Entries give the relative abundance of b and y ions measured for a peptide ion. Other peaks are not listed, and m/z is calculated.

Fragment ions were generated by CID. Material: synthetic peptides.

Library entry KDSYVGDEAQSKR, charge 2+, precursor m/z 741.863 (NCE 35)
244.129 7 b2
303.214 2 y2
331.161 2 b3
359.696 1 y6++
383.174 1 b7++
390.246 6 y3
417.209 1 y7++
445.720 3 y8++
483.214 1 b9++
494.225 2 b4
495.254 8 y9++
518.305 5 y4
547.243 2 b10++
576.786 4 y10++
589.342 18 y5
593.293 11 b5
620.302 53 y11++
650.314 2 b6
654.807 1 b12++
677.815 42 y12++
718.384 54 y6
765.341 28 b7
833.411 13 y7
890.433 100 y8
894.384 6 b8
965.421 3 b9
989.501 42 y9
1093.480 4 b10
1152.564 10 y10
1180.512 2 b11
1239.596 20 y11
1308.607 14 b12
1354.623 10 y12

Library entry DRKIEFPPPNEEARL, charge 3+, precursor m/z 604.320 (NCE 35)
180.124 1 y3++
257.161 1 b4++
272.135 2 b2
288.203 1 y2
309.166 1 y5++
321.682 1 b5++
359.240 11 y3
366.188 1 y6++
395.216 7 b6++
400.230 2 b3
414.714 8 y7++
443.743 54 b7++
463.241 42 y8++
488.283 5 y4
492.269 36 b8++
511.767 100 y9++
540.795 7 b9++
585.301 16 y10++
617.325 5 y5
642.357 11 b5
662.338 5 b11++
706.364 1 y12++
726.859 9 b12++
731.368 8 y6
762.378 4 b13++
770.412 1 y13++
789.425 71 b6
828.421 50 y7
840.429 4 b14++
848.462 1 y14++
886.478 9 b7
925.474 61 y8
983.531 1 b8
1022.527 9 y9
1080.584 1 b9
1169.595 1 y10
1194.627 1 b10
1539.817 1 y13

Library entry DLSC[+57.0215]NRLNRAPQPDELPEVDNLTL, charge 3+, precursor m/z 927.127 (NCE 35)
316.150 1 b3
346.234 1 y3
373.666 1 b6++
430.208 1 b7++
460.277 1 y4
476.181 1 b4
487.230 1 b8++
565.280 2 b9++
575.304 2 y5
590.224 1 b5
600.799 5 b10++
649.325 1 b11++
674.372 2 y6
713.354 22 b12++
746.325 1 b6
761.881 1 b13++
819.394 5 b14++
859.409 1 b7
883.916 100 b15++
900.467 18 y8
940.458 37 b16++
960.987 1 y17++
973.452 1 b8
988.984 1 b17++
1013.551 3 y9
1017.529 1 y18++
1053.505 8 b18++
1095.579 1 y19++
1103.039 19 b19++
1129.553 1 b9
1142.594 1 y10
1152.601 1 y20++
1160.553 10 b20++
1200.590 1 b10
1217.574 15 b21++
1257.621 1 y11
1274.116 39 b22++
1276.132 4 y22++
1297.643 1 b11
1324.640 2 b23++
1332.674 1 y23++
1354.674 4 y12
1425.702 1 b12
1482.732 1 y13
1522.754 1 b13
1579.785 1 y14
1637.781 1 b14
1650.822 1 y15

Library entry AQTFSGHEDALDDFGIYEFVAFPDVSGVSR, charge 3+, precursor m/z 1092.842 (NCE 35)
360.188 1 y7++
361.219 1 y3
418.241 2 y4
448.219 1 b4
482.248 1 y9++
487.204 1 b9++
505.273 5 y5
535.251 1 b5
567.301 1 y11++
579.265 1 b11++
592.273 1 b6
604.341 7 y6
636.778 2 b12++
640.835 2 y12++
694.292 1 b13++
705.357 2 y13++
719.368 4 y7
729.331 3 b7
786.888 2 y14++
796.337 4 b15++
816.421 100 y8
843.430 3 y15++
852.879 3 b16++
858.374 3 b8
945.475 5 y17++
963.489 79 y9
973.401 4 b9
998.932 15 b18++
1002.989 7 y18++
1034.526 49 y10
1044.438 6 b10
1060.502 11 y19++
1072.466 20 b19++
1122.000 24 b20++
1133.595 14 y11
1152.563 3 y21++
1157.519 60 b21++
1157.522 60 b11
1231.053 77 b22++
1272.549 5 b12
1274.598 5 y23++
1279.579 4 b23++
1280.663 7 y12
1371.638 4 y25++
1386.627 11 b25++
1387.576 12 b13
1409.706 5 y13
1458.654 2 b27++
1488.688 4 y27++
1534.645 5 b14
1551.704 4 b29++
1572.769 4 y14
1591.666 2 b15
1685.853 1 y15
1704.750 3 b16
1742.875 1 y16
1867.813 1 b17
1889.943 1 y17